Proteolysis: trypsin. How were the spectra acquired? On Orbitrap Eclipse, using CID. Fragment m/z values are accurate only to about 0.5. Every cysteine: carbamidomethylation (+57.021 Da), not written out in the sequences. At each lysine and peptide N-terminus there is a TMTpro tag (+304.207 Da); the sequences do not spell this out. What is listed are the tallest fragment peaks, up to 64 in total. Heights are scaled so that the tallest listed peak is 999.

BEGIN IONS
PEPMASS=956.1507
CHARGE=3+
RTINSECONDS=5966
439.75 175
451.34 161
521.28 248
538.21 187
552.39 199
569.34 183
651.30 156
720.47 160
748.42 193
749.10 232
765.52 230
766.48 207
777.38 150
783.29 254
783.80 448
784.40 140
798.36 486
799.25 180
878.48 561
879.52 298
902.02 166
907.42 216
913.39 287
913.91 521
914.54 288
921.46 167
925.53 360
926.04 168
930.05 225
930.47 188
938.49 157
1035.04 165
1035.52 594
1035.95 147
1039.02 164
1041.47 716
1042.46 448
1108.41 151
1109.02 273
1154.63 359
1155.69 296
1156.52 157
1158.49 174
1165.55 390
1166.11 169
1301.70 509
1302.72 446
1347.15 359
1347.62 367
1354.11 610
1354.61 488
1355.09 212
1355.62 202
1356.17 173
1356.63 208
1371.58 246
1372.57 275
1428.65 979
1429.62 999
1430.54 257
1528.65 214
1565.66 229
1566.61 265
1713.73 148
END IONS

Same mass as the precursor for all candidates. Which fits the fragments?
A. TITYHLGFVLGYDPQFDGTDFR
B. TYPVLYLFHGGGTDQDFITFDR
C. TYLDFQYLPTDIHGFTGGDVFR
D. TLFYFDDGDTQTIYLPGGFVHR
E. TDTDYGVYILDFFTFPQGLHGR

B: TYPVLYLFHGGGTDQDFITFDR. Matched b and y ion counts: 6 for A, 22 for B, 5 for C, 2 for D and 2 for E.

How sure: near certain, 99%
Identified fragments: 439.75 is b5²⁺, 538.21 is y4, 569.34 is b2, 651.30 is y5, 748.42 is b10²⁺ or b4-NH3, 765.52 is b4, 777.38 is b11²⁺, 783.80 is y14²⁺, 798.36 is y6, 799.25 is y6 M+1, 878.48 is b5, 879.52 is b5 M+1, 913.91 is y16²⁺ or b14²⁺, 1035.04 is b16²⁺, 1041.47 is y8, 1042.46 is y8 M+1, 1109.02 is b17²⁺, 1154.63 is b7, 1155.69 is b7 M+1, 1156.52 is y9, 1165.55 is b18²⁺, 1301.70 is b8, 1302.72 is b8 M+1, 1347.15 is b21²⁺, 1371.58 is y12, 1428.65 is y13, 1429.62 is y13 M+1, 1565.66 is y14, 1566.61 is y14 M+1